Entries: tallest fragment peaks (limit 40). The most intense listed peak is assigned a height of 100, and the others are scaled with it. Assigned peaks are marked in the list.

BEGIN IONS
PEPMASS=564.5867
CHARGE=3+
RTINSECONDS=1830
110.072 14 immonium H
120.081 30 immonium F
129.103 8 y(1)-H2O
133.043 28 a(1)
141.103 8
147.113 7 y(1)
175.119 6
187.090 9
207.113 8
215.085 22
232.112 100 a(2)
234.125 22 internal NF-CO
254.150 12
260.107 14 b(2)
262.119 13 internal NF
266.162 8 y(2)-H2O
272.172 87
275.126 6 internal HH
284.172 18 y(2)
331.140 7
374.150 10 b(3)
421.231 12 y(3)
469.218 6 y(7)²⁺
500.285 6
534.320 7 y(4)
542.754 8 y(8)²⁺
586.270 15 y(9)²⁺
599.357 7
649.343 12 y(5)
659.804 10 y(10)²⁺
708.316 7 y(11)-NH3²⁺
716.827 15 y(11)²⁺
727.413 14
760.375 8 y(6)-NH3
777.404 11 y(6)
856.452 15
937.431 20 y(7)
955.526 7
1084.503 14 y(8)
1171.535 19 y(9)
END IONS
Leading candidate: C(+57.02)VNFSFC(+57.02)QDLHHK
Conf.: secure
Chemical formula: C73H106N22O21S2; Theoretical neutral mass: 1690.7344 Da; Bonds covered: 11 of 12; Source protein: Insulin receptor (INSR, P06213); Protein positions: 280-292; Taxon: Homo sapiens; Order taken from the database: C1-V2
Likely interfering peptide: ATVEQVLDPR (2+, m/z 564.31): y(1) 175.119, y(2) 272.172, y(4) 500.285, y(5) 599.357, y(6) 727.413, y(7) 856.452, y(8) 955.526

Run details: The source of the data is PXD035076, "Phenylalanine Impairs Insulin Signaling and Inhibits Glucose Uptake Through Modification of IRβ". Derived from Homo sapiens. FLAG-tagged insulin receptor expressed in HepG2 cells, anti-FLAG magnetic bead pulldown, on-bead trypsin digestion; data-dependent LC-MS/MS on Orbitrap Fusion Lumos with HCD, compared against synthetic standard peptides. Sample conditions: strain: HepG2; material: cells; genotype: ectopic expression of FLAG-tagged insulin receptor; extract: anti-FLAG immunoprecipitation of insulin receptor, on-bead trypsin digest. Digestion: trypsin. Acquisition: HCD on Orbitrap Fusion Lumos.